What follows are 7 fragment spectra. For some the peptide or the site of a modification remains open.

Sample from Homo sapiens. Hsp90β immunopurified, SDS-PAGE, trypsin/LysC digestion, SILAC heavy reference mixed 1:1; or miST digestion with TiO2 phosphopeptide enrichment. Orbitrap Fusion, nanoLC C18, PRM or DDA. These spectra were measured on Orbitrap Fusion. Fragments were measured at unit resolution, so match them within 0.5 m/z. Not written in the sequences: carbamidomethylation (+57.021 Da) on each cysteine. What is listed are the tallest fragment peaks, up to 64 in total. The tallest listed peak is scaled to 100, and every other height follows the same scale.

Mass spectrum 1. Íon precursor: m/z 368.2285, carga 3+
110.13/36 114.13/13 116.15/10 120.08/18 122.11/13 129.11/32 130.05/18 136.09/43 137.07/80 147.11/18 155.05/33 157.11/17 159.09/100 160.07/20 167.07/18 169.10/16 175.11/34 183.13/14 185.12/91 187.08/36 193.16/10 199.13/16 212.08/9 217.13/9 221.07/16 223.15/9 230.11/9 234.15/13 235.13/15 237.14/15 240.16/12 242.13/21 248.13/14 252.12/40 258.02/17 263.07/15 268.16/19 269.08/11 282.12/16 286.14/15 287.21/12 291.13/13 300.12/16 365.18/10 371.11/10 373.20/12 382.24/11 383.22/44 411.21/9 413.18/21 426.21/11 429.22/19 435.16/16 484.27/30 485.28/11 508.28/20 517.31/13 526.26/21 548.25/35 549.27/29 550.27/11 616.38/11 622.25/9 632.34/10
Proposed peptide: unknown

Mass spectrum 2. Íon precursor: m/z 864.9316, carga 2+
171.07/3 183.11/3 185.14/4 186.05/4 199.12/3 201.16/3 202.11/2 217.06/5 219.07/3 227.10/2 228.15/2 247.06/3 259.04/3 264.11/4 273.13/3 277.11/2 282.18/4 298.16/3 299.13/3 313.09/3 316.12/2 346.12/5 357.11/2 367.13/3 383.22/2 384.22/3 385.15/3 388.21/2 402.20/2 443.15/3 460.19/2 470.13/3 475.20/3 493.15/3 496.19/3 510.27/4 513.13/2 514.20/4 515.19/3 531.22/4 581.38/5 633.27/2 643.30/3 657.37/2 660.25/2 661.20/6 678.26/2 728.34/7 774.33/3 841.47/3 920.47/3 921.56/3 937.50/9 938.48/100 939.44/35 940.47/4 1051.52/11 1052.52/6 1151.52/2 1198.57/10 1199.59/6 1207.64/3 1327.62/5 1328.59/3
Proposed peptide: ANSEEFIPIFANNPR[+10.0083], confident, 99%
Chemical formula: C71[13C]6H115N17[15N]4O24 | Mass error: -1.2 ppm | Source protein: Vacuolar protein sorting-associated protein 11 homolog (VPS11, Q9H270) | Stretches of unproven order: A1-N2
Peaks accounted for:
185.14 → y1
186.05 → b2
264.11 → y2-18
273.13 → b3
282.18 → y2
384.22 → b4-18
402.20 → b4
493.15 → y4-17
510.27 → y4
513.13 → b5-18
514.20 → b5-17
531.22 → b5
581.38 → y5
660.25 → b6-18
661.20 → b6-17
678.26 → b6
728.34 → y6
774.33 → b7-17
841.47 → y7
920.47 → y8-18
938.48 → y8
939.44 → y8 iso1
1051.52 → y9
1052.52 → y9 iso1
1198.57 → y10
1199.59 → y10 iso1
1327.62 → y11
1328.59 → y11 iso1

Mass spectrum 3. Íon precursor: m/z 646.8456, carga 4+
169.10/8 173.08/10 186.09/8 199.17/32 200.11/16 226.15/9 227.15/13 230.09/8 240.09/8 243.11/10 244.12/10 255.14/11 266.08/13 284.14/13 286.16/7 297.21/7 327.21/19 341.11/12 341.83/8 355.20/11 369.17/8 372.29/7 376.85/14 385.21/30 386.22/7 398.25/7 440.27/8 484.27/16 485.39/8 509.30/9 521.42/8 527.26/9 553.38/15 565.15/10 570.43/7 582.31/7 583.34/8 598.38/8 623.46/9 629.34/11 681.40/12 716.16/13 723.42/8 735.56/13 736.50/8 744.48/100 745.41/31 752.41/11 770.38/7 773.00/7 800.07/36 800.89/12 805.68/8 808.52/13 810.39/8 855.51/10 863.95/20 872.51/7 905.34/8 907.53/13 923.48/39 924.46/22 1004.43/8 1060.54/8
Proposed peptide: LLQTAATAAQQGGQANHPTAAVVTEK[+8.0142], confident, 99%
Chemical formula: C103[13C]6H182N32[15N]2O38 | Mass error: +1.4 ppm | Source protein: Signal transducer and activator of transcription 3 (STAT3, P40763) | Stretches of unproven order: T4-A5, G13-N16, P18-A21, E25-K26
Peaks accounted for:
199.17 → a2
227.15 → b2
284.14 → y2
327.21 → a3
355.20 → b3
385.21 → y3
386.22 → y3 iso1
484.27 → y4
509.30 → b5-18
527.26 → b5
570.43 → a6
583.34 → y5
598.38 → b6
623.46 → y12^2 or y19-18^3
629.34 → y19^3
681.40 → b7-18
716.16 → y14^2
735.56 → y15-18^2
744.48 → y15^2
752.41 → b8-18
770.38 → b8
808.52 → y16^2
872.51 → y17^2
923.48 → y9
924.46 → y9 iso1
1060.54 → y10

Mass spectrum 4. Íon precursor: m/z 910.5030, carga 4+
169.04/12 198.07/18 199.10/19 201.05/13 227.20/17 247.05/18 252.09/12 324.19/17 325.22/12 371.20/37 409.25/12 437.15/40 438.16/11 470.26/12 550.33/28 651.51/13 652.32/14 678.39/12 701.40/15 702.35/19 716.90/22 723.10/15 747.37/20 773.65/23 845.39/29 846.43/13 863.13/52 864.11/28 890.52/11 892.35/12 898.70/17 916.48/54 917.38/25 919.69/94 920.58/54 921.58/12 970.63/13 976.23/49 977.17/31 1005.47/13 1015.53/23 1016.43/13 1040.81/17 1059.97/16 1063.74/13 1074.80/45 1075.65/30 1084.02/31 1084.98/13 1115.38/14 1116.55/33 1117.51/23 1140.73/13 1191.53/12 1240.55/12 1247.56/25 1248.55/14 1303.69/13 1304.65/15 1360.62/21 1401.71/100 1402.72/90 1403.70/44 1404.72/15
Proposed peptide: ILLFAAQASHHLVPPEIIQSLLMTVANNFVTDK[+8.0142], confident, 99%
Chemical formula: C161[13C]6H268N40[15N]2O46S | Mass error: +1.2 ppm | Source protein: Protein SDA1 homolog (SDAD1, Q9NVU7) | Stretches of unproven order: L3-L12, P14-E16, Q19-S20, N27-F29, T31-K33
Peaks accounted for:
199.10 → a2
227.20 → b2
252.09 → y2-18
371.20 → y3
470.26 → y4
652.32 → b12^2
701.40 → b13^2
845.39 → y7
846.43 → y7 iso1
863.13 → b16^2
916.48 → y8
917.38 → y8 iso1
919.69 → b17^2
976.23 → b18^2
1015.53 → y9
1016.43 → y9 iso1
1074.80 → b20-18^2
1084.02 → b20^2
1116.55 → y10
1117.51 → y10 iso1
1247.56 → y11
1248.55 → y11 iso1
1303.69 → b24-18^2
1360.62 → y12
1401.71 → b13
1402.72 → b13 iso1

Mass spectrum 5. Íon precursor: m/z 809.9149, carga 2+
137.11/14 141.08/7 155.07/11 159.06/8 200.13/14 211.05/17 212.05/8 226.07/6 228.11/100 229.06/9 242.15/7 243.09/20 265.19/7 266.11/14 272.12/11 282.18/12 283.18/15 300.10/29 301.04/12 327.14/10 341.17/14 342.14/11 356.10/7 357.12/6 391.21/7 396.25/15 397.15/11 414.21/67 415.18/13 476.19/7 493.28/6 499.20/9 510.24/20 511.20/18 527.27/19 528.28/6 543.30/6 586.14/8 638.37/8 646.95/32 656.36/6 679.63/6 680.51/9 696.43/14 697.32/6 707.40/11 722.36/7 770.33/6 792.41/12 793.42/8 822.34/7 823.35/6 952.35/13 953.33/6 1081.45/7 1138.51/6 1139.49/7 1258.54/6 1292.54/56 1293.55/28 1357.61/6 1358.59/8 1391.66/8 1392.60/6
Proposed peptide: VQVPNMQDK[+8.0142]TEWK[+8.0142], confident, 99%
Chemical formula: C58[13C]12H111N15[15N]4O22S | Mass error: -0.2 ppm | Source protein: Splicing factor 3A subunit 1 (SF3A1, Q15459) | Stretches of unproven order: V1-Q2, P4-N5, M6-Q7, K9-E11
Peaks accounted for:
137.11 → y1-18
155.07 → y1
159.06 → immonium W
200.13 → a2
211.05 → b2-17
228.11 → b2
327.14 → b3
341.17 → y2
396.25 → a4
510.24 → a5
646.95 → y10^2
696.43 → y11^2
707.40 → y5
822.34 → y6
1081.45 → y8
1292.54 → y10
1293.55 → y10 iso1
1391.66 → y11
1392.60 → y11 iso1

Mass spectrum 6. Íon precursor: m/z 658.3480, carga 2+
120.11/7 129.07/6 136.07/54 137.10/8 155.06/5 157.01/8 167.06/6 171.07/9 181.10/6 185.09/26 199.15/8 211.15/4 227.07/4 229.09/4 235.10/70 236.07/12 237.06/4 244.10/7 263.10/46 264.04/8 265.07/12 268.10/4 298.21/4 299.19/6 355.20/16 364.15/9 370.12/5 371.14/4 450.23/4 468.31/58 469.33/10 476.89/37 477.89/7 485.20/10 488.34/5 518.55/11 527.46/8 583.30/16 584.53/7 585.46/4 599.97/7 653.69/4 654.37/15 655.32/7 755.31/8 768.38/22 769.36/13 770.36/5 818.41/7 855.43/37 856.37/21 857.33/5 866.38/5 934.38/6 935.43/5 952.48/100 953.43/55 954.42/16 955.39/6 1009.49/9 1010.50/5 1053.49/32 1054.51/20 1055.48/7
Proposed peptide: VYTPSNADIGLR[+10.0083], confident, 99%
Chemical formula: C51[13C]6H92N12[15N]4O19 | Mass error: +0.5 ppm | Source protein: 2',5'-phosphodiesterase 12 (PDE12, Q6L8Q7) | Stretches of unproven order: V1-Y2
Peaks accounted for:
136.07 → immonium Y
167.06 → y1-18
185.09 → y1
235.10 → a2
263.10 → b2
298.21 → y2
355.20 → y3
364.15 → b3
450.23 → y4-18
468.31 → y4
469.33 → y4 iso1
476.89 → y9^2
527.46 → y10^2
583.30 → y5
654.37 → y6
655.32 → y6 iso1
768.38 → y7
769.36 → y7 iso1
855.43 → y8
856.37 → y8 iso1
934.38 → y9-18
952.48 → y9
953.43 → y9 iso1
1053.49 → y10
1054.51 → y10 iso1

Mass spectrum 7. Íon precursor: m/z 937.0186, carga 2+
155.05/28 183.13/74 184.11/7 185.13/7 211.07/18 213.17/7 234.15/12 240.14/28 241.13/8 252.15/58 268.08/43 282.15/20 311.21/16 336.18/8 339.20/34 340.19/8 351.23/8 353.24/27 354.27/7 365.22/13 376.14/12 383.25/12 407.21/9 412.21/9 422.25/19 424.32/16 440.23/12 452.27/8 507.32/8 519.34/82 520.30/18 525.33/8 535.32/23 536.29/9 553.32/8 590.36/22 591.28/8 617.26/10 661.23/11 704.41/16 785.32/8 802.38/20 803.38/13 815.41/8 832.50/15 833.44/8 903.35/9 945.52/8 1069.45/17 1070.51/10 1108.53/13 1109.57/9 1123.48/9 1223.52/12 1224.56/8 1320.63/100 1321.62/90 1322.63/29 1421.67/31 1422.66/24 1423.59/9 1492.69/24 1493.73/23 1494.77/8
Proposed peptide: IGPIATPDYIQNAPGLPK[+8.0142], confident, 99%
Chemical formula: C80[13C]6H137N19[15N]2O25 | Mass error: -0.5 ppm | Source protein: Acetyl-coenzyme A synthetase, cytoplasmic (ACSS2, Q9NR19) | Stretches of unproven order: I1-P3
Peaks accounted for:
155.05 → y1
234.15 → y2-18
240.14 → a3
252.15 → y2
268.08 → b3
353.24 → a4
365.22 → y3
422.25 → y4
424.32 → a5
452.27 → b5
519.34 → y5
520.30 → y5 iso1
525.33 → a6
535.32 → b6-18
536.29 → b6-18 iso1
553.32 → b6
590.36 → y6
591.28 → y6 iso1
704.41 → y7
815.41 → y8-17
832.50 → y8
833.44 → y8 iso1
945.52 → y9
1108.53 → y10
1109.57 → y10 iso1
1223.52 → y11
1224.56 → y11 iso1
1320.63 → y12
1321.62 → y12 iso1
1421.67 → y13
1422.66 → y13 iso1
1492.69 → y14
1493.73 → y14 iso1